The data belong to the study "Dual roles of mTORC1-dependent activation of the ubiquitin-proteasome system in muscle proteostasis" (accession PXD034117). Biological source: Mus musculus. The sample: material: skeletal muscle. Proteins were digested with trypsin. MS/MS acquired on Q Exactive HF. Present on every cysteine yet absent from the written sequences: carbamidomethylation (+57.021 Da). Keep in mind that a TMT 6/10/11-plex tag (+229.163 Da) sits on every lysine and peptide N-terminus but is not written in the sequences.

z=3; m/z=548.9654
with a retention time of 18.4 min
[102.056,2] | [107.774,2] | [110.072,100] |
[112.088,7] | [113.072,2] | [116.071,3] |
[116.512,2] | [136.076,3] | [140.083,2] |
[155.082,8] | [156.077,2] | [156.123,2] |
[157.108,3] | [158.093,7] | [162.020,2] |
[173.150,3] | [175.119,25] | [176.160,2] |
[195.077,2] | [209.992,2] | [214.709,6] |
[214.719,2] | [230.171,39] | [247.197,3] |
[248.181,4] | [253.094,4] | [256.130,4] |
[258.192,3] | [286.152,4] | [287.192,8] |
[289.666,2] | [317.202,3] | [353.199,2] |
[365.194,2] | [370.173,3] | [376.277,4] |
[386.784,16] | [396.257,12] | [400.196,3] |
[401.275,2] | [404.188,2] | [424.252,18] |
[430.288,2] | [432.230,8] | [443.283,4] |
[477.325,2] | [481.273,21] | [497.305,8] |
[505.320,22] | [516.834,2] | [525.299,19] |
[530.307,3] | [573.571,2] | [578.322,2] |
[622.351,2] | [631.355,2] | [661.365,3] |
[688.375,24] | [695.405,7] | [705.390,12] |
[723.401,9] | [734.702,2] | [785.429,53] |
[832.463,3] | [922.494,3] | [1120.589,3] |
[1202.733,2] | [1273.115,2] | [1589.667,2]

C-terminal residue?
R, that is, arginine.

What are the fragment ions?
110.072  H immonium
112.088  R-NH3 immonium
155.082  int(PG)
157.108  y1-H2O
158.093  y1-NH3
175.119  y1
230.171  cleaved tag
256.130  int(PGT)
286.152  y2-NH3
287.192  b1
353.199  b5-H2O 2+
396.257  a2
400.196  y3-NH3
424.252  b2
497.305  a3
525.299  b3
530.307  y4
622.351  b4
631.355  y5
688.375  y6
695.405  a5
705.390  b5-H2O
723.401  b5
785.429  y7
922.494  y8
1120.589  y10

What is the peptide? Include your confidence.
GHTPTHPGTLNQR (0.99)

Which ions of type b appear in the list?
b1, b2, b3, b4 and b5.

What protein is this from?
Basement membrane-specific heparan sulfate proteoglycan core protein (Hspg2, Q05793), residues 648 to 660.

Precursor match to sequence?
The theoretical m/z is 548.9638, which gives an error of +3.0 ppm.

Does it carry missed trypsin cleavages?
Zero.